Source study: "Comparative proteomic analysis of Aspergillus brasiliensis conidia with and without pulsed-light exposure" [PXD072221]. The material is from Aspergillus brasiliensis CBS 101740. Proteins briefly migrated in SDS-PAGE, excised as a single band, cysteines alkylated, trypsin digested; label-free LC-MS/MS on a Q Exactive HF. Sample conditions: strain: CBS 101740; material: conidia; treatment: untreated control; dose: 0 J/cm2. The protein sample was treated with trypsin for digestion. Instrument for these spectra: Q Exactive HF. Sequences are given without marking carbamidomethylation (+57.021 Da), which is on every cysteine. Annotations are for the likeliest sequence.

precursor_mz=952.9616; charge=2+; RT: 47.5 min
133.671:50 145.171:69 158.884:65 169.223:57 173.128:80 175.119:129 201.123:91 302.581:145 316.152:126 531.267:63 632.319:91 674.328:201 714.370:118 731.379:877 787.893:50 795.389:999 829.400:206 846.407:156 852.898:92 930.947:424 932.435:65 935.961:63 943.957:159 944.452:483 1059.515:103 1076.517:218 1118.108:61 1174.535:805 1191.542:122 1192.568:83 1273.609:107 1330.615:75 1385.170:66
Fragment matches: 795.39 (y13 2+), 731.38 (y6), 1174.54 (b10), 944.45 (p-NH3 2+), 1076.52 (y9), 829.40 (b7), 674.33 (y11 2+), 943.96 (p-H2O 2+), 846.41 (y7), 175.12 (y1), 316.15 (b3), 1191.54 (y10), 714.37 (b6), 1273.61 (b11), 1059.52 (b9), 852.90 (y14 2+), 201.12 (b2), 632.32 (y5), 173.13 (a2), 1330.62 (y11-NH3), 531.27 (y4)
Leading candidate: TVDLERDMVDVTNNQR (confidence 99%)
PTMs: none | Cleavages seen: 10 of 15 | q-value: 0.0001 | Species: Aspergillus brasiliensis | Neutral mass: 1903.909 Da